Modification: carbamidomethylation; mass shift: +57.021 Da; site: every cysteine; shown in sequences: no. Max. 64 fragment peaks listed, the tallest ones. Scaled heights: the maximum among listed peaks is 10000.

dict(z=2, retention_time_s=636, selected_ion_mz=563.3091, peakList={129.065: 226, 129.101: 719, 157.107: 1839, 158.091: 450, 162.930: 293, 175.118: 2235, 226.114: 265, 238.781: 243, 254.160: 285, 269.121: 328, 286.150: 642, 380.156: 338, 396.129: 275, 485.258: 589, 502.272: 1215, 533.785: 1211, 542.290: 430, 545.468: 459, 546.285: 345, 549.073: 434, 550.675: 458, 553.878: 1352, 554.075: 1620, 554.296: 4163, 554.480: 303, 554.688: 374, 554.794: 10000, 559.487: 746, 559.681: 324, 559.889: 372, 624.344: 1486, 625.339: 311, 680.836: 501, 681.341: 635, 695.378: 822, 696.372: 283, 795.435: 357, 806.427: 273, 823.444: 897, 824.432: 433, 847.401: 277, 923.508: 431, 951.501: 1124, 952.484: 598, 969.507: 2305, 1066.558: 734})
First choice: RPQIEAQQR
Confidence: confident
Precursor mass error: -1.2 ppm
Intensity explained: 66%
Bond coverage: 6 of 8
Residues the ladder does not order: Q3-E5
Annotation: 175.12 y1 | 502.27 y4 | 969.51 y8 | 485.26 y8^2+ | 254.16 b2 | 624.34 b5 | 695.38 b6 | 823.44 b7 | 951.50 b8 | 157.11 y1-H2O | 158.09 y1-NH3 | 286.15 y2-NH3 | 952.48 y8-NH3 | 923.51 a8 | 554.30 precursor-H2O^2+ | 554.79 precursor-NH3^2+

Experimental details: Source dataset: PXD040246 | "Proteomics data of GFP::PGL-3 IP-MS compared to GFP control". The analysed material came from Caenorhabditis elegans. Recorded for this sample: material: embryos; treatment: heat stress (26 °C); extract: GFP-Trap immunoprecipitation. The enzyme used for digestion was trypsin. Spectra were recorded on Orbitrap Exploris 480 using HCD fragmentation.